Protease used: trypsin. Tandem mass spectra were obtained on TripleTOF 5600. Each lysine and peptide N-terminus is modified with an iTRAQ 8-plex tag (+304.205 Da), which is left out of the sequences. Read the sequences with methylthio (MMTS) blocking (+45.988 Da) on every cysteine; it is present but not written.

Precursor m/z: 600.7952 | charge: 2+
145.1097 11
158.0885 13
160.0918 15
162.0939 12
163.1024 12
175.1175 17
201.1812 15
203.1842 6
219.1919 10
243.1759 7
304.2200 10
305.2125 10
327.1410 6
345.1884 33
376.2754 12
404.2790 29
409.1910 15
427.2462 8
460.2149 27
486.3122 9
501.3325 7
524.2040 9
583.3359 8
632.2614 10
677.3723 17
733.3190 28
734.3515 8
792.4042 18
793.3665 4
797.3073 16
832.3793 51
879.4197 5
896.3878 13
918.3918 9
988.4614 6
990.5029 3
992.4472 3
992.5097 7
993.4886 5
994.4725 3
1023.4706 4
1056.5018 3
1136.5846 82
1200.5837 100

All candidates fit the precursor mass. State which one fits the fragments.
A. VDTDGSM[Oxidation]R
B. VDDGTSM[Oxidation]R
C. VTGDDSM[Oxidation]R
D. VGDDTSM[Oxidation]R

The answer is VTGDDSM[Oxidation]R, option C.

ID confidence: 99%
Matched peaks:
y1-NH3: 158.09
y1: 175.12
whole tag: 305.21
y3-CH4SO: 345.19
b1: 404.28
y3: 409.19
y4-CH4SO: 460.21
y4: 524.20
y6-CH4SO: 632.26
b4: 677.37
b5: 792.40
y7: 797.31
b6: 879.42
p: 1200.58